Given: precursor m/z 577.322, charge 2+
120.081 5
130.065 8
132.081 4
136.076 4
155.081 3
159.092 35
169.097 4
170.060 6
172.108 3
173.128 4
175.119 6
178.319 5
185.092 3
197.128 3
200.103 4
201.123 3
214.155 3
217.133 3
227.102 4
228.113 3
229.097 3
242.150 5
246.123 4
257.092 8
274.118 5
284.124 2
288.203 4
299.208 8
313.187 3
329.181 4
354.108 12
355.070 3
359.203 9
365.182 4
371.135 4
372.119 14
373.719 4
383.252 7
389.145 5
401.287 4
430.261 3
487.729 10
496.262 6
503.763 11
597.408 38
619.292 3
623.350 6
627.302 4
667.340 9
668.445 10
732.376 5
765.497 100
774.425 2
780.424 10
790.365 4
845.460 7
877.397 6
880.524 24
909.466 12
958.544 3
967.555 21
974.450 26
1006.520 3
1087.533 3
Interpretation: WSDPAPVLLR
Probability correct: 0.99
Mods: none; Elemental formula: C54H84N14O14; Calculated monoisotopic mass: 1152.6291 Da; Bonds covered: 8 of 9; Order taken from the database: P6-V7
Fragment annotation:
| m/z | ion |
|---|---|
| 159.092 | immonium W |
| 169.097 | PA internal |
| 175.119 | y(1) |
| 197.128 | PV internal |
| 246.123 | a(2) |
| 274.118 | b(2) |
| 284.124 | DPA internal |
| 288.203 | y(2) |
| 299.208 | y(5)(2+) |
| 371.135 | b(3)-H2O |
| 383.252 | y(7)(2+) |
| 389.145 | b(3) |
| 401.287 | y(3) |
| 597.408 | y(5) |
| 668.445 | y(6) |
| 765.497 | y(7) |
| 880.524 | y(8) |
| 967.555 | y(9) |
Further peaks fit a co-eluting peptide: FPELYSELR/2 at m/z 577.30, with y(5) 667.340, y(6) 780.424, y(7) 909.466, y(8) 1006.520

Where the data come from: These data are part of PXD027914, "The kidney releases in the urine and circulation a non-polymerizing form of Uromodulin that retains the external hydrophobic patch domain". Experimental condition: organism: Homo sapiens; method: Orbitrap Fusion Lumos, trypsin digest, EThcD. Cleavage enzyme: trypsin. Acquired with HCD fragmentation.